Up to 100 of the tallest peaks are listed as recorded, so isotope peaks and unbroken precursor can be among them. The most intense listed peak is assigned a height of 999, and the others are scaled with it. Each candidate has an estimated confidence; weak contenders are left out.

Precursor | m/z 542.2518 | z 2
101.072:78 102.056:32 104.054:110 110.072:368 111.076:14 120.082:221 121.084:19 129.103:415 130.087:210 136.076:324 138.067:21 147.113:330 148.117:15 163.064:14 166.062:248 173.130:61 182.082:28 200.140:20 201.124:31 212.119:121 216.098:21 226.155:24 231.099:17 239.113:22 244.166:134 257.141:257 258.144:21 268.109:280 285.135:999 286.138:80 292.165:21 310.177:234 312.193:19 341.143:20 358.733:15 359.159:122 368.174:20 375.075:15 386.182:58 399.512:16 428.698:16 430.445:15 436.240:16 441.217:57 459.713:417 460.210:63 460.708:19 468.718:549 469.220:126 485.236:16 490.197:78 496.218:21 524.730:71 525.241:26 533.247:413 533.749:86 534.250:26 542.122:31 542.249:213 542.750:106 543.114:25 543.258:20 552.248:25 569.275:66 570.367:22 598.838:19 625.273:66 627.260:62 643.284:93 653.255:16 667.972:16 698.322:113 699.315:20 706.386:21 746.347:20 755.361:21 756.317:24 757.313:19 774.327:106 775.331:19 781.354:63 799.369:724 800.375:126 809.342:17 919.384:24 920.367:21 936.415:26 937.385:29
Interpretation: FHTEQMYK, 99%
Chemical formula: C49H70N12O14S
Precursor mass error: +3.3 ppm
Backbone bonds with an ion: 7 of 7
Source protein: Actin-related protein 2/3 complex subunit 4 (ARPC4, P59998)
Position in protein: 121-128
Species: Homo sapiens
Precursor neutral mass: 1082.489 Da
Stretches of unproven order: none
Peak labels: 101.07 immonium Q; 102.06 immonium E; 104.05 immonium M; 110.07 immonium H; 111.08 immonium H iso1; 120.08 immonium F; 121.08 immonium F iso1; 129.10 y1-18; 130.09 y1-17; 136.08 immonium Y; 147.11 y1; 148.12 y1 iso1; 231.10 int. TE; 239.11 int. HT; 257.14 a2; 258.14 a2 iso1; 285.14 b2; 286.14 b2 iso1; 292.17 y2-18; 310.18 y2; 359.16 int. TEQ; 368.17 b3-18; 386.18 b3; 441.22 y3; 459.71 y7-18^2; 460.21 y7-18^2 iso1; 460.71 y7-18^2 iso2; 468.72 y7^2; 469.22 y7^2 iso1; 490.20 int. TEQM; 496.22 int. HTEQ; 533.25 p-18^2; 533.75 p-18^2 iso1; 534.25 p-18^2 iso2; 542.25 p^2; 542.75 p^2 iso1; 552.25 y4-17; 569.28 y4; 625.27 b5-18; 643.28 b5; 698.32 y5; 756.32 b6-18; 757.31 b6-18 iso1; 774.33 b6; 775.33 b6 iso1; 781.35 y6-18; 799.37 y6; 800.38 y6 iso1; 919.38 b7-18; 920.37 b7-17; 937.39 b7

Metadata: Origin (species): Homo sapiens. Conditions of this sample: strain: HUVEC; material: endothelial cell lysate immunoprecipitate; treatment: VEGF; time: 10 min; extract: control IP (mouse IgG); method: nanoLC-MS/MS Q Exactive, label-free DDA. The method of fragmentation was HCD.